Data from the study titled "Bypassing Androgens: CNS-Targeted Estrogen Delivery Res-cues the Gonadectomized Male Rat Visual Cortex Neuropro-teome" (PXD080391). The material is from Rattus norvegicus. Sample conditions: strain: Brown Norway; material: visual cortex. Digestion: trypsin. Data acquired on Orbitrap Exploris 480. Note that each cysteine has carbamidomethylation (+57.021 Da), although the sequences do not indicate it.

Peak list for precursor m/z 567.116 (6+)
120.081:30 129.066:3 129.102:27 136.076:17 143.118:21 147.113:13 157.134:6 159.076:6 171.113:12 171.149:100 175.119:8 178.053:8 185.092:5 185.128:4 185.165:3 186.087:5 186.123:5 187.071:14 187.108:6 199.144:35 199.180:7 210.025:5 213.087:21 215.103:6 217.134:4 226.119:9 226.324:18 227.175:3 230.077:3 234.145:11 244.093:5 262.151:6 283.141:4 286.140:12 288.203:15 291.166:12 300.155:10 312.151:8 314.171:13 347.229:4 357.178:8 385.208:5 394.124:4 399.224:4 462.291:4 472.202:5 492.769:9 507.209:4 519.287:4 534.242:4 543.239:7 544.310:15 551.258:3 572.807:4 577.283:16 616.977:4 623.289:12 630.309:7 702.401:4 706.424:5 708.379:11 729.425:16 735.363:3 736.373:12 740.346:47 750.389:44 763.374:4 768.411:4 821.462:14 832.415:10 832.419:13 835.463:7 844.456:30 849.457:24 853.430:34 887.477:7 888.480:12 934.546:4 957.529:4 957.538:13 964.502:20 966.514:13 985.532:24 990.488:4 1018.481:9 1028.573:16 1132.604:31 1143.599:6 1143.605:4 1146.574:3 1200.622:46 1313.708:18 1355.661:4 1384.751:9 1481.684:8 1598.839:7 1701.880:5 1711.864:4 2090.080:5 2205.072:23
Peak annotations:
  120.08 imm F
  175.12 y1
  186.09 b3
  262.15 y2
  519.29 y4
  551.26 b6
  616.98 y16+++
  735.36 y6
  832.42 y7
  990.49 y17++
  1018.48 y9
  1146.57 y10
  1711.86 y15
  2205.07 y19
First choice: GGAEVHIFAPDVPQMHVIDHTKGEPSEKESR (prob. 90%)
PTMs: none | Intensity explained: 10% | Backbone bonds with an ion: 13 of 30 | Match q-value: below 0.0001 | Precursor neutral mass: 3396.652 Da
Apparently also in the isolation window: DNGKHALIIYDDLSK/3 at m/z 567.97, with y1 147.11, b2 230.08, y2 234.15, y3 347.23, y5 577.28, b6 623.29, b7 736.37, y6 740.35, b8 849.46, y7 853.43, y8 966.51, b12 1355.66